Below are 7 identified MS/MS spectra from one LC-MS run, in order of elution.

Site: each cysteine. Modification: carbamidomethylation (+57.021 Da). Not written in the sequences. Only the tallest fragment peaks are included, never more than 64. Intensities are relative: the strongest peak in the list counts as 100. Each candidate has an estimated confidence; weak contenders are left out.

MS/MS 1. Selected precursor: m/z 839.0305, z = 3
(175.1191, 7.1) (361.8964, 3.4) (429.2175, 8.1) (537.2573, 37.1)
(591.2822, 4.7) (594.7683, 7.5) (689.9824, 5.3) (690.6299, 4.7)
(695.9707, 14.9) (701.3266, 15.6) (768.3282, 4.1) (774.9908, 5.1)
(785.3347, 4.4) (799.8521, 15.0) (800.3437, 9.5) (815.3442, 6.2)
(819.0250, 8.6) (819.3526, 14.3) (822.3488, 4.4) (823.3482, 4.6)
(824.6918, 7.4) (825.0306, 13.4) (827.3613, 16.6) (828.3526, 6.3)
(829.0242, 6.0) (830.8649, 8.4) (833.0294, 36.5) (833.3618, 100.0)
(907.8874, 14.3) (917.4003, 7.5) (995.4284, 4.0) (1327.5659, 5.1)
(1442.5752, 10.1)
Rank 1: VSQDRDSEGHSEDSERHSGSASR (prob. 90%)
Error: -0.8 ppm; Source protein: Filaggrin (FLG, P20930); Protein positions: 297-319
Explained peaks: y1 175.1191; y8^2 429.2175; y10^2 537.2573; y11^2 594.7683; y15^2 799.8521; b6 701.3266; b8 917.4003; b12 1327.5659; b13 1442.5752; b16^2 907.8874; parent-H2O^3 833.0294; parent-NH3^3 833.3618

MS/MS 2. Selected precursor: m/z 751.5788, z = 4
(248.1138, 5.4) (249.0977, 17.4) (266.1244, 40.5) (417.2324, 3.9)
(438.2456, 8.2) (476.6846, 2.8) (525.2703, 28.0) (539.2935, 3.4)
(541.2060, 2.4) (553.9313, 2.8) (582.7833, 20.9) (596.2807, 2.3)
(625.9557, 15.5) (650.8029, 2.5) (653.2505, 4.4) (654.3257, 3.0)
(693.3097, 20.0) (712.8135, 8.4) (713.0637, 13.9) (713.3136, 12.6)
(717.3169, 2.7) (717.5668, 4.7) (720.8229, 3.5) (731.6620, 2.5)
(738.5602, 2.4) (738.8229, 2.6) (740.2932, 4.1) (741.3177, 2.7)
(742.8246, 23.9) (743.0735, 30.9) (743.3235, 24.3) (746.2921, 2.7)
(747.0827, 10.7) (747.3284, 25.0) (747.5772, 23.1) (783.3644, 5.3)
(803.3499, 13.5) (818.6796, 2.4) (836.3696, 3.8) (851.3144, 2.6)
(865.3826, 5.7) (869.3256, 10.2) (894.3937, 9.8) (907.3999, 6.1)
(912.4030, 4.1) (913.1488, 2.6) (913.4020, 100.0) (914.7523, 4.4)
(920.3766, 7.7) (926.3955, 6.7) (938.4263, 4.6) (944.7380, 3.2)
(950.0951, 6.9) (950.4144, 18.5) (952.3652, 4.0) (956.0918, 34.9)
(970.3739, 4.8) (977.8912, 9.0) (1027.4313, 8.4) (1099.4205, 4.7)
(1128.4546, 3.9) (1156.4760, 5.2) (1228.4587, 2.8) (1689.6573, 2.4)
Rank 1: HQGSSVSQDSDSERHSDDSERLSGSASR (prob. 90%)
Error: -2.8 ppm; Source protein: Filaggrin (FLG, P20930); Protein positions: 1265-1292
Explained peaks: y8^2 417.2324; y10^2 525.2703; y11^2 582.7833; y15^3 553.9313; y17^2 938.4263; y17^3 625.9557; y19^3 693.3097; y22^3 803.3499; y23^3 836.3696; y24^3 865.3826; y25^3 894.3937; y26^3 913.4020; y27^3 956.0918; y27^4 717.3169; b2 266.1244; b6 596.2807; b9 926.3955; b11 1128.4546; b17^2 920.3766; b18^2 977.8912; b2-H2O 248.1138; b2-NH3 249.0977; parent-H2O^4 747.0827; parent-NH3^4 747.3284; y27^4 M+1 717.5668; parent-NH3^4 M+1 747.5772
Further peaks fit a co-eluting peptide: HQEEESETEEDEEDTPGHK, 3+, precursor 752.30. Ions: y4 438.2456; y5 539.2935; b5 653.2505; y7 783.3644; b7 869.3256; y8 912.4030; b8 970.3739; y9 1027.4313; b9 1099.4205; y10 1156.4760; b10 1228.4587

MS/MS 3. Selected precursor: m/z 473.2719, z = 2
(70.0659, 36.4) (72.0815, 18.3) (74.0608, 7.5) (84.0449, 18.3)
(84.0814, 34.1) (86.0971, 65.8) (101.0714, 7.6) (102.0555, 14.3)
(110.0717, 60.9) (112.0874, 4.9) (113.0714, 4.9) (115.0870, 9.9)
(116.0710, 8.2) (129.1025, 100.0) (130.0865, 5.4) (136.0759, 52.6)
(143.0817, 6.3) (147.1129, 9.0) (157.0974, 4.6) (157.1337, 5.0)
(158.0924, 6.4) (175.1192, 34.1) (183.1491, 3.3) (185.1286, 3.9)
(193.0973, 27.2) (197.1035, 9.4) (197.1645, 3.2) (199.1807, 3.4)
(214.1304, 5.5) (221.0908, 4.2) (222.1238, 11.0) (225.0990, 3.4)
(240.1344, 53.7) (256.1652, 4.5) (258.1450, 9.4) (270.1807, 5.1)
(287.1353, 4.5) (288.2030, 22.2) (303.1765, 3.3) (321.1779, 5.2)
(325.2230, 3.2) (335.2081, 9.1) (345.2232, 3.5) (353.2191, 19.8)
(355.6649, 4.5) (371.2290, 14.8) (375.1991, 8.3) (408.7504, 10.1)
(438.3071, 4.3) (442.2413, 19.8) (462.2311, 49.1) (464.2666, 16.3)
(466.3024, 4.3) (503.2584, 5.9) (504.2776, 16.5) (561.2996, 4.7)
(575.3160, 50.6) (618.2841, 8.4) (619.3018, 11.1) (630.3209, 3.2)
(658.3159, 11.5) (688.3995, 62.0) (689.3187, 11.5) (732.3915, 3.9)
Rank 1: EKLLSAER (prob. 99%)
Error: +0.2 ppm
Explained peaks: y1 175.1192; y3 375.1991; y4 462.2311; y5 575.3160; y6 688.3995; y7^2 408.7504; b2 258.1450; b3 371.2290; y1-NH3 158.0924; y2-NH3 287.1353; b2-H2O 240.1344; b3-H2O 353.2191; b4-H2O 466.3024; a1 102.0555; parent-H2O^2 464.2666; E-H2O immonium 84.0449; K-NH3 immonium 84.0814; L/I immonium 86.0971; R-NH3 immonium 112.0874
Further peaks fit a co-eluting peptide: GRLDSELR, 2+, precursor 473.26. Ions: b2 214.1304; y2 288.2030; b4 442.2413; y4 504.2776; y5 619.3018; b6 658.3159; y6 732.3915

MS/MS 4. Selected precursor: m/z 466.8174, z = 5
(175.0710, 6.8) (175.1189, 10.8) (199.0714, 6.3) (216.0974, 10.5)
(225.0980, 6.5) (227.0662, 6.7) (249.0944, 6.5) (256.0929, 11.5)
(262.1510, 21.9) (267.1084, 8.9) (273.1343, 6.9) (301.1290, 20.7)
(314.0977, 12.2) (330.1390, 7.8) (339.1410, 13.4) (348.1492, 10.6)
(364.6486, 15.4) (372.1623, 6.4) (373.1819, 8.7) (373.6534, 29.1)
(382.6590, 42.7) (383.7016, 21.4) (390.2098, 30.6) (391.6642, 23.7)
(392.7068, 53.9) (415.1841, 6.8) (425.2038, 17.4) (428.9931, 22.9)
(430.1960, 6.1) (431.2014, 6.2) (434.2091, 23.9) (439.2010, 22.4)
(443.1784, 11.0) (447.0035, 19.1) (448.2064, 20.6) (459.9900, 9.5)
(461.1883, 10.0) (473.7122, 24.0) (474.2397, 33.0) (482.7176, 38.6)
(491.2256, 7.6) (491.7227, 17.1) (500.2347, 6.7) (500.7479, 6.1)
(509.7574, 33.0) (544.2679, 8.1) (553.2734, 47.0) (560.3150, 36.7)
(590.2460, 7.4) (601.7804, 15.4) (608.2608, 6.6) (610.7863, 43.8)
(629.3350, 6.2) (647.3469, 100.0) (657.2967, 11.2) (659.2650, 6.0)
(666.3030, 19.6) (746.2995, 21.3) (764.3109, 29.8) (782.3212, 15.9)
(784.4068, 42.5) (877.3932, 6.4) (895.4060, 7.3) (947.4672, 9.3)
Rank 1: EHGHFSSLSQDSAYHSGIQSR (prob. 99%)
Error: +1.5 ppm; Source protein: Filaggrin (FLG, P20930); Protein positions: 3927-3947
Explained peaks: y1 175.1189; y2 262.1510; y3 390.2098; y5 560.3150; y6 647.3469; y7 784.4068; y7^2 392.7068; y8 947.4672; y8^2 474.2397; y9^2 509.7574; y10^2 553.2734; y11^2 610.7863; b2 267.1084; b4 461.1883; b5 608.2608; b6^2 348.1492; b7 782.3212; b7^2 391.6642; b8 895.4060; b8^2 448.2064; b9^2 491.7227; y3-NH3 373.1819; y6-H2O 629.3350; y7-H2O^2 383.7016; y9-H2O^2 500.7479; y10-H2O^2 544.2679; y11-H2O^2 601.7804; y12-NH3^2 666.3030; b4-H2O 443.1784; b5-H2O 590.2460; b6-H2O^2 339.1410; b7-H2O 764.3109; b7-H2O^2 382.6590; b8-H2O 877.3932; b8-H2O^2 439.2010; b9-H2O^2 482.7176; int(SS) 175.0710; int(SQ) 216.0974; int(HS) 225.0980; int(YH-CO) 273.1343; int(YH) 301.1290

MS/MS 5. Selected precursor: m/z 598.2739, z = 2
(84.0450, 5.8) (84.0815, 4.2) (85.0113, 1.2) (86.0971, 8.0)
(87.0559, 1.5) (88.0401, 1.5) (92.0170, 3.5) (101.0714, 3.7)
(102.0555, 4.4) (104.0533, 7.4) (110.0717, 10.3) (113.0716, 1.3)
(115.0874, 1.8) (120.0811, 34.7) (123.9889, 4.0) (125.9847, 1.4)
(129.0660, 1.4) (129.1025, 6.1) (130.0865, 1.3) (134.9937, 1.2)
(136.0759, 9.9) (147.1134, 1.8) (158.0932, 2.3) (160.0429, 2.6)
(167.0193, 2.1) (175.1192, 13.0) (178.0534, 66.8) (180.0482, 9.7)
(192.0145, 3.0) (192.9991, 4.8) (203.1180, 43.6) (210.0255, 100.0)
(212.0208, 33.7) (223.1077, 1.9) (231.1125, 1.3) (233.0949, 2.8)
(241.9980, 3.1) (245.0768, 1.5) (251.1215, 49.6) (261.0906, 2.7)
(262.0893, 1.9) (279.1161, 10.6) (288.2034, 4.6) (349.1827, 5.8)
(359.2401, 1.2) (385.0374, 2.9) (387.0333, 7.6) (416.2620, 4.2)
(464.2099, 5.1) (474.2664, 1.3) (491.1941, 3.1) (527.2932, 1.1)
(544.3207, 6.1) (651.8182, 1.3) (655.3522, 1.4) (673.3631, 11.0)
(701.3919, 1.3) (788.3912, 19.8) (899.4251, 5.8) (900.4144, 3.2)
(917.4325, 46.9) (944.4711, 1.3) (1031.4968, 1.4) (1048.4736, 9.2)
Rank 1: FMEDEQQLR (prob. 99%)
Error: -0.6 ppm; Source protein: Trichohyalin (TCHH, Q07283); Protein positions: 1597-1605
Explained peaks: y1 175.1192; y2 288.2034; y3 416.2620; y4 544.3207; y5 673.3631; y6 788.3912; y7 917.4325; y8 1048.4736; b2 279.1161; y1-NH3 158.0932; y4-NH3 527.2932; y5-H2O 655.3522; y7-H2O 899.4251; y7-NH3 900.4144; a2 251.1215; E-H2O immonium 84.0450; L/I immonium 86.0971; D immonium 88.0401; Q immonium 101.0714; E immonium 102.0555; M immonium 104.0533; F immonium 120.0811

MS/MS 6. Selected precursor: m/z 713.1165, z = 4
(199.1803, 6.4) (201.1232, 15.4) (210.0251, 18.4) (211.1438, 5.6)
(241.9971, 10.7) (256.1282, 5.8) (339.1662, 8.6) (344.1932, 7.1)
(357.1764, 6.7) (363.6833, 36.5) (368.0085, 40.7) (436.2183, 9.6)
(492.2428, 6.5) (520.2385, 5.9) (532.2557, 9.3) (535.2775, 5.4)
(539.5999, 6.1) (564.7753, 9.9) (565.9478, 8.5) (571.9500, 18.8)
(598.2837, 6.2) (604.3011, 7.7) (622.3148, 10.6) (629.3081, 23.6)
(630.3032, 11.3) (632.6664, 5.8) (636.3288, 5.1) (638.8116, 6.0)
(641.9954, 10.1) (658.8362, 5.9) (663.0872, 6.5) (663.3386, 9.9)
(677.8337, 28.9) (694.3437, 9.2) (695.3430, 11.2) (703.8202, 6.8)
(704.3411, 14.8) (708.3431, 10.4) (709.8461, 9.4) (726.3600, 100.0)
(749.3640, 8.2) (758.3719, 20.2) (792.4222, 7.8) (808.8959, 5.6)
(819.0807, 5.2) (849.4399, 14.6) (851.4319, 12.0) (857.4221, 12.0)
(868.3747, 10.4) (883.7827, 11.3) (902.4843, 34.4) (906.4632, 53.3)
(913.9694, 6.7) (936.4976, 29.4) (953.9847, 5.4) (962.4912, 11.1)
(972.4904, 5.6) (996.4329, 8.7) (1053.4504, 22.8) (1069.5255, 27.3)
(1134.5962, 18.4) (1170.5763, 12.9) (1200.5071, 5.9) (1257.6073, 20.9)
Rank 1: TVPPPVNTHQEQMKQPTPLPPPCQK (prob. 90%)
Error: +0.2 ppm; Source protein: Involucrin (IVL, P07476); Protein positions: 22-46
Explained peaks: y4 532.2557; y5 629.3081; y6 726.3600; y6^2 363.6833; y8 936.4976; y10 1134.5962; y16^2 953.9847; y16^3 636.3288; y21^3 819.0807; y22^3 851.4319; y23^3 883.7827; y23^4 663.0872; b2 201.1232; y20-H2O^2 1170.5763; y23^4 M+1 663.3386
Further peaks fit a co-eluting peptide: APSTYGGGLSVSSSR, 2+, precursor 713.35. Ions: b3 256.1282; b4 357.1764; y4 436.2183; b5 520.2385; y6 622.3148; y8 792.4222; y9 849.4399; y10 906.4632; y11 1069.5255; y13 1257.6073

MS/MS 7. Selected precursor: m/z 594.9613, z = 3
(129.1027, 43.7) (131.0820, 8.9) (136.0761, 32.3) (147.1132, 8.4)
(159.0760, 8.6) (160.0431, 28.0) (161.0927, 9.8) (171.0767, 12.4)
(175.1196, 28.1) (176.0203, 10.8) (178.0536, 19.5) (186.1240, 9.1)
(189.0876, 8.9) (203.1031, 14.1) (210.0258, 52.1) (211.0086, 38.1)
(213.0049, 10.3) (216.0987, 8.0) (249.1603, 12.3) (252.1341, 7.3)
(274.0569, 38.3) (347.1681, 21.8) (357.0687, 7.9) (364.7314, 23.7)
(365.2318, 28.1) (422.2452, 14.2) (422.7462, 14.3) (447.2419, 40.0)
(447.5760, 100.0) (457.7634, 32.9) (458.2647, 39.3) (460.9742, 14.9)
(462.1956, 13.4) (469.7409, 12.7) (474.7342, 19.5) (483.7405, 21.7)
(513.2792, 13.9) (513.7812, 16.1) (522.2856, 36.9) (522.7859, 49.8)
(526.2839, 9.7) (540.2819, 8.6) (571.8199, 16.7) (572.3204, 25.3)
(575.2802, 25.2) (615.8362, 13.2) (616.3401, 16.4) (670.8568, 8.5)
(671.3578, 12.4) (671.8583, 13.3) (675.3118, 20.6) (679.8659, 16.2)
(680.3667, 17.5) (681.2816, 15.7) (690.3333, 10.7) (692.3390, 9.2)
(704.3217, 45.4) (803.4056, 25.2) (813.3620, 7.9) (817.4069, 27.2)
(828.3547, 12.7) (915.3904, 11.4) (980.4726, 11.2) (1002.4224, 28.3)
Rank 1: YREPEKYIELDGDR (prob. 99%)
Error: +2.0 ppm; Source protein: Histidine ammonia-lyase (HAL, P42357); Protein positions: 107-120
Explained peaks: y1 175.1196; y3 347.1681; y4 462.1956; y5 575.2802; y6 704.3217; y7 817.4069; y8 980.4726; b5 675.3118; b6 803.4056; b7^2 483.7405; b8^2 540.2819; b7-H2O^2 474.7342; Y immonium 136.0761

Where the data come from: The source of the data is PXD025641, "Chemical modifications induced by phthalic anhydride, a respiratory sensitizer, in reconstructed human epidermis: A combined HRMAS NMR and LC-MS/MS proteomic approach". The sample was obtained from Homo sapiens. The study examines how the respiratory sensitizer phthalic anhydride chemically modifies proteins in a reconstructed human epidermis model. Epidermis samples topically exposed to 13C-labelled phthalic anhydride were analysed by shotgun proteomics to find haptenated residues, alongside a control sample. The sample: material: reconstructed human epidermis. Enzyme: trypsin. What were the spectra measured on? Q Exactive HF.